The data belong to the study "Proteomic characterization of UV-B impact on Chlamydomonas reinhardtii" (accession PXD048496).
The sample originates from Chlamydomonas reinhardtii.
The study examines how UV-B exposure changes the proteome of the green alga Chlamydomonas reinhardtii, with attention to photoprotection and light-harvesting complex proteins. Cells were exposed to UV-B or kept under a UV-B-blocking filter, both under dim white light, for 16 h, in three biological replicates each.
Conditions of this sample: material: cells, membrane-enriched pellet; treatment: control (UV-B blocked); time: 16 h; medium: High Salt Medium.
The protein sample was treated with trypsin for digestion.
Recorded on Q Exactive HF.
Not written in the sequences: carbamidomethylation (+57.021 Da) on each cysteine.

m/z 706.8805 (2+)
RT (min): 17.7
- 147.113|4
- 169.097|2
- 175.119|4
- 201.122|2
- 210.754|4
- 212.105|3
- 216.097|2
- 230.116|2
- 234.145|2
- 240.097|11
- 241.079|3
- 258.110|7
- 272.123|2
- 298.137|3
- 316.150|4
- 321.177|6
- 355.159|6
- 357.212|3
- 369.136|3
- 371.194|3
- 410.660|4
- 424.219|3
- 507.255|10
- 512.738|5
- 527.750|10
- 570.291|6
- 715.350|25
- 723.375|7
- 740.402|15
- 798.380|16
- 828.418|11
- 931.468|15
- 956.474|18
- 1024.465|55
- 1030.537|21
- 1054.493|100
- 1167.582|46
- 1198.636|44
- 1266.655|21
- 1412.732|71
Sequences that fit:
* VPRPPYNDDLVK - good
Calculated mass: 1411.7460 Da
Precursor mass error: +0.3 ppm
Matched intensity: 39%
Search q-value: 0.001
From protein: Proton pump-interactor 1 (CHLRE_03g194350v5, A0A2K3DYI3)
Protein positions: 70-81
Protein's organism: Chlamydomonas reinhardtii
Precursor neutral mass: 1411.746 Da
Order not shown by the fragments: V1-D9
Ion assignments:
  147.113 y1
  527.750 b9^2+
  1054.493 b9
  1167.582 b10
  1198.636 y10-H2O
  1266.655 b11